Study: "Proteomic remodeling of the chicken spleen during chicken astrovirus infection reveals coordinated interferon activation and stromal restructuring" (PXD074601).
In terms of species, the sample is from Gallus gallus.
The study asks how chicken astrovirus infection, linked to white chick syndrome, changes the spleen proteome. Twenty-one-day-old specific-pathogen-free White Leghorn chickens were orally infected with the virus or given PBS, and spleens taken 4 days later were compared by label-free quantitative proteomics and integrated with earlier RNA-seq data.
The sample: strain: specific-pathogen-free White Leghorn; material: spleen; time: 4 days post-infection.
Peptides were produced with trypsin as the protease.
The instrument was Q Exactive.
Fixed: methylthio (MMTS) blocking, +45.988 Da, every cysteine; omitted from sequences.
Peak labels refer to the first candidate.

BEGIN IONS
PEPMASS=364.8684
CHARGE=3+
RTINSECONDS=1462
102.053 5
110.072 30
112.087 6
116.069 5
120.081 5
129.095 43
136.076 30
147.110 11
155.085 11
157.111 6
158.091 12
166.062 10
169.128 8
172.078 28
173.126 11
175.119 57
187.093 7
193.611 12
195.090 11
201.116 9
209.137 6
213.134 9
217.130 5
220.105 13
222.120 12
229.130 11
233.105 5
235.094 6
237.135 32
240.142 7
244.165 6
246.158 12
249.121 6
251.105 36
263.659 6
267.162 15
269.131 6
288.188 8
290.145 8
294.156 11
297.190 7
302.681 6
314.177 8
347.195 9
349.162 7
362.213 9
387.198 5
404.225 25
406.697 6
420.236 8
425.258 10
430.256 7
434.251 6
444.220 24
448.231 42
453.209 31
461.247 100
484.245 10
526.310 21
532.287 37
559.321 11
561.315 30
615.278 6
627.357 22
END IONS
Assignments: 461.247 -> y5; 175.119 -> y1; 448.231 -> b5; 532.287 -> y6; 237.135 -> b2; 561.315 -> b6; 110.072 -> immonium H; 404.225 -> y4; 444.220 -> y5-NH3; 627.357 -> y7-H2O; 158.091 -> y1-NH3; 246.158 -> y2; 193.611 -> y4-H2O 2+; 222.120 -> y5-H2O 2+; 294.156 -> b3; 195.090 -> internal HG; 229.130 -> y2-NH3; 420.236 -> a5; 349.162 -> internal HGPG; 112.087 -> immonium R-NH3; 387.198 -> y4-NH3
Likeliest peptide: VHGPGIAGGTAR
Certainty: confident, 99%
Molecular formula: C46H77N17O14
Mass error: -0.2 ppm
Explained intensity: 52%
Bond coverage: 8 of 11
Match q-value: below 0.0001
Order taken from the database: V1-H2, P4-G5, G9-T10